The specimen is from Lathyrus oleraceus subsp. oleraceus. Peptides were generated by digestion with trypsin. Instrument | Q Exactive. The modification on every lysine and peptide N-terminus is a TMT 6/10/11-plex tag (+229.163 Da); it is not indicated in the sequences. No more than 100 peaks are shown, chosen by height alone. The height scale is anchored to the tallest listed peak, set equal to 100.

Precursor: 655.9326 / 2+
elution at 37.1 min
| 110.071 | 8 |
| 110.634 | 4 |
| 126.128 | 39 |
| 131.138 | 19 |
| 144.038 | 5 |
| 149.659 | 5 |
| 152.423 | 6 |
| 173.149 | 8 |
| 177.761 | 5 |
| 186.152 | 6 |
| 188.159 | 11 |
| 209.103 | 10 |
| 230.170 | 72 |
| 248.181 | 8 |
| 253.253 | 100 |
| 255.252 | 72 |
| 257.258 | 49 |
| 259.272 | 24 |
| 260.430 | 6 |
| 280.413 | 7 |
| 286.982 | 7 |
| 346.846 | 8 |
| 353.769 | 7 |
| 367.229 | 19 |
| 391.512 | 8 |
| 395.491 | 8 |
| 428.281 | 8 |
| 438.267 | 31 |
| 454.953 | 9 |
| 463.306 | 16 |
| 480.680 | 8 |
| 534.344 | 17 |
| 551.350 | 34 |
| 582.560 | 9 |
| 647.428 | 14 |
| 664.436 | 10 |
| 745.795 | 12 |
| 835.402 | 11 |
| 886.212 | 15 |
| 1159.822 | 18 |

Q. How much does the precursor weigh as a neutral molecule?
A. It is 1309.851 Da, since (m/z − 1.00728) × 2 gives that value.

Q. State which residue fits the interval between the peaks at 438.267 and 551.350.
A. The gap amounts to 113.083; the matching residue is leucine or isoleucine (L/I) at residue mass 113.084.

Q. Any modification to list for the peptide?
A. No, there is none to report.

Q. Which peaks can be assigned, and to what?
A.
463.306,y2+
534.344,y3+
647.428,y4+
367.229,b1+
438.267,b2+
551.350,b3+
664.436,b4+
110.071,H immonium
230.170,cleaved tag
126.128,tag reporter
131.138,tag reporter

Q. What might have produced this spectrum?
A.
1. HAIIIASK, confident, 99%

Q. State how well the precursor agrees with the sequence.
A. Error +1.4 ppm vs. calculated m/z 655.9317.

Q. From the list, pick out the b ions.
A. b1, b2, b3 and b4.

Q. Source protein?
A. Coatomer subunit alpha (KIW84_064712, A0A9D4WCI4, Pisum sativum), residues 510 to 517.

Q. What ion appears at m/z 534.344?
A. m/z: 534.344 | Ion: y3+ | Description: the last 3 residues (ASK), charge 1+